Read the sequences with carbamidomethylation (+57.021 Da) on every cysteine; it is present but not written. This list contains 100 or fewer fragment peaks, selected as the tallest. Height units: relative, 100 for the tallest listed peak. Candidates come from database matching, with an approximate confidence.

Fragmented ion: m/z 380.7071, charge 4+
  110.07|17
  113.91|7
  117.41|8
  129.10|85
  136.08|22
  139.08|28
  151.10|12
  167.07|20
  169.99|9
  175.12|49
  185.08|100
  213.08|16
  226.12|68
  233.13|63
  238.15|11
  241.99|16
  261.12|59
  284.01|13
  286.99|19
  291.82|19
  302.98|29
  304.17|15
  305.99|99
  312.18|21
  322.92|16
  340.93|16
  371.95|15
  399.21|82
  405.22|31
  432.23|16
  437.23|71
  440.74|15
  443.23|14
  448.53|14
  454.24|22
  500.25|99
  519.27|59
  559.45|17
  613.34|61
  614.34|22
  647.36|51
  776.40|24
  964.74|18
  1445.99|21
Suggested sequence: RFTNKPYLTSHR - 99%
Chemical formula: C68H106N22O18
Monoisotopic mass: 1518.8055 Da
Precursor mass error: -4.1 ppm
Taxon: Homo sapiens
Assigned peaks: 175.12 = y1 +R, 312.18 = y2 +H, 399.21 = y3 +S, 500.25 = y4 +T, 613.34 = y5 +L, 776.40 = y6 +Y, 437.23 = y7 2+ +P, 291.82 = y7 3+, 304.17 = b2 +RF, 405.22 = b3 +T, 519.27 = b4 +N, 647.36 = b5 +K, 454.24 = b7 2+ +PY, 233.13 = int(PY-CO), 261.12 = int(PY), 110.07 = imm. H, 136.08 = imm. Y

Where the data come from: The sample is from Homo sapiens. The proteins had been digested by trypsin. Peptide fragmentation: HCD.